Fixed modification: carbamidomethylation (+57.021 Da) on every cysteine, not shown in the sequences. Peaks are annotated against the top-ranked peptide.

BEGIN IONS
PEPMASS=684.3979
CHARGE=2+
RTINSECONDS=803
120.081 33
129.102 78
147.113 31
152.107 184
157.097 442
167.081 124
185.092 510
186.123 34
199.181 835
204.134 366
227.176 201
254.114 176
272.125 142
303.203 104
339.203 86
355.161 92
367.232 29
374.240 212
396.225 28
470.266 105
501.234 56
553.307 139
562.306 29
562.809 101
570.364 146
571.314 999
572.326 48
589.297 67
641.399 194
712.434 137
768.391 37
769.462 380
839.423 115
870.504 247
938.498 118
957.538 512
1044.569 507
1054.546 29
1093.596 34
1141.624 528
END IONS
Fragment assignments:
y12++: 571.314
a2: 199.181
y12: 1141.624
y10: 957.538
int PS: 185.092
y11: 1044.569
int VG: 157.097
y8: 769.462
y2: 204.134
y9: 870.504
y4: 374.240
b2: 227.176
y6: 641.399
int PSS-H2O: 254.114
y5: 570.364
int PSS: 272.125
y7: 712.434
int PS-H2O: 167.081
y10-H2O++: 470.266
y3: 303.203
int AAK(cr): 339.203
y1-H2O: 129.102
int PSSTGA: 501.234
y2-H2O: 186.123
y1: 147.113
int K(cr)AV: 367.232
y12-H2O++: 562.306
int GAAK(cr): 396.225
Candidate: IIPSSTGAAK(cr)AVGK
Reliability: highly likely, 90%
Modifications: crotonylation on K10 | Molecular formula: C61H106N16O19 | Monoisotopic mass: 1366.7820 Da | Mass error: -0.6 ppm | Bond coverage: 12 of 13 | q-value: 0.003 | Observed mass: 1366.781 Da | Cleavage: one end was not made by the enzyme

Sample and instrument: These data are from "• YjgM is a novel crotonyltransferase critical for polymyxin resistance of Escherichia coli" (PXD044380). The biological material was derived from Escherichia coli. Recorded for this sample: material: whole-cell protein; genotype: wild type; extract: crotonyl-lysine peptide enrichment. Protease: trypsin. MS/MS on Q Exactive, fragmentation by HCD.